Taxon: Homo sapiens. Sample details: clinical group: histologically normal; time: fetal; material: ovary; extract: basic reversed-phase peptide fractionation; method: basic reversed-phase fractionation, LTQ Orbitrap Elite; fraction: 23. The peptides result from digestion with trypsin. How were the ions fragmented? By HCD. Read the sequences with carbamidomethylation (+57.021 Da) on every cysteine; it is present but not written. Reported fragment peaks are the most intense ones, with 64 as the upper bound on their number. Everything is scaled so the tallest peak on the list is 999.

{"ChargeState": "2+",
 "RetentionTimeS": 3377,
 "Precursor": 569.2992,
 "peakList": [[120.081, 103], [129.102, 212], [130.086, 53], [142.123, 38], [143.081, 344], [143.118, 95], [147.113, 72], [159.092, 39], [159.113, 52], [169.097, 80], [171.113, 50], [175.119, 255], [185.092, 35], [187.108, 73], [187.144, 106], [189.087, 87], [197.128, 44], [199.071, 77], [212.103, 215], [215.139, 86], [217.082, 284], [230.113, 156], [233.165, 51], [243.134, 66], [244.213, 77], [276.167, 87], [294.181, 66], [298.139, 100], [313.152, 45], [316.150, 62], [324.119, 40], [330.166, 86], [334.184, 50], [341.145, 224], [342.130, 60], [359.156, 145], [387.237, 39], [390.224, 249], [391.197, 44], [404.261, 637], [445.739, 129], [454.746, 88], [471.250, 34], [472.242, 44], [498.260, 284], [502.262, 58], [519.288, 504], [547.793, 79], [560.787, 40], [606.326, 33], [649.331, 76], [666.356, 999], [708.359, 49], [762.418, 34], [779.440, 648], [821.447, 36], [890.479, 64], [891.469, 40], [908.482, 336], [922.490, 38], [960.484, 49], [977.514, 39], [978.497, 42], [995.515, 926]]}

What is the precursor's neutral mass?
A neutral mass of 1136.584 Da follows from (m/z − 1.00728) × 2.

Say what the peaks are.
F immonium at 120.081, b1 at 143.081, y1 at 175.119, internal-SE-CO at 189.087, internal-SE-H2O at 199.071, b2-H2O at 212.103, internal-EL-CO at 215.139, internal-SE at 217.082, b2 at 230.113, internal-EL at 243.134, y2 at 276.167, internal-SEL at 330.166, b3-H2O at 341.145, b3 at 359.156, y3-NH3 at 387.237, y6++ at 390.224, internal-FDK at 391.197, y3 at 404.261, y7-H2O++ at 445.739, y7++ at 454.746, b4 at 472.242, y8++ at 498.260, y4-NH3 at 502.262, y4 at 519.288, precursor-NH3++ at 560.787, y5-NH3 at 649.331, y5 at 666.356, y6-NH3 at 762.418, y6 at 779.440, y7-H2O at 890.479, y7 at 908.482, y8-NH3 at 978.497, y8 at 995.515

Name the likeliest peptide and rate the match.
#1 (carb)-VSELFDKTR: high

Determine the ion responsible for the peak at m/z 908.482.
m/z: 908.482 | Ion: y7 | Description: the last 7 residues (ELFDKTR), charge 1+

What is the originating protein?
Sorting nexin-6 (SNX6, Q9UNH7), residues 270 to 278.

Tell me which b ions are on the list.
b1, b2, b3 and b4.